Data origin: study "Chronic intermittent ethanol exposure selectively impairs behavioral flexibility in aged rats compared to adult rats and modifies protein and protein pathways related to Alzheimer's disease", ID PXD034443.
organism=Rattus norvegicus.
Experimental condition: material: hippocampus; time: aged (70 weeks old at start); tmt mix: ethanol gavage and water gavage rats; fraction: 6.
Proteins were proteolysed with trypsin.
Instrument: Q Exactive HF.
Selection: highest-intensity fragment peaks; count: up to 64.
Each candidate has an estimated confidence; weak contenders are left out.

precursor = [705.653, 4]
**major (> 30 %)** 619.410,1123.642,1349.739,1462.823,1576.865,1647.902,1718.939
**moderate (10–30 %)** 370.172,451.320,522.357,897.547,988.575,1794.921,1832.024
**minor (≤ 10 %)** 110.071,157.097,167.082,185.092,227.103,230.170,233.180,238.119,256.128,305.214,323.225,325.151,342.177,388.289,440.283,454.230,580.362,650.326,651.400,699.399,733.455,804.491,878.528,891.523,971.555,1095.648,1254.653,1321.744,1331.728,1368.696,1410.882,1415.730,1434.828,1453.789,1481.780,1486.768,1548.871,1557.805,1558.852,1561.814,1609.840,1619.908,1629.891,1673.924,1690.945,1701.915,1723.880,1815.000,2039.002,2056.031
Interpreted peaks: 157.097 = int(PS-CO), 167.082 = int(PS-H2O), 185.092 = int(PS), 227.103 = int(PE), 238.119 = int(PSA-H2O), 256.128 = int(PSA), 305.214 = tag ion, 370.172 = int(PSAN), 451.320 = y1, 454.230 = int(PELN), 522.357 = y2, 619.410 = y3, 733.455 = y4, 804.491 = y5, 891.523 = y6, 897.547 = b2, 971.555 = y7-NH3, 988.575 = y7, 1095.648 = a4, 1123.642 = b4, 1321.744 = a6, 1331.728 = b6-H2O, 1349.739 = b6, 1434.828 = a7, 1462.823 = b7, 1548.871 = a8, 1558.852 = b8-H2O, 1576.865 = b8, 1619.908 = a9, 1629.891 = b9-H2O, 1647.902 = b9, 1690.945 = a10, 1701.915 = b10-NH3, 1718.939 = b10, 1815.000 = b11-NH3, 1832.024 = b11
Peptide matches:
1) (tmtpro)-C(cam)K(tmtpro)PEPELNAAIPSANPAK(tmtpro) [very high]
Elemental formula: C106[13C]21H210N26[15N]6O36S
Theoretical neutral mass: 2818.5833 Da
Species: Rattus norvegicus
Neutral mass: 2818.583 Da
Peptide ends: one end was not made by the enzyme
Stretches of unproven order: C1-K2, P3-E4, P5-E6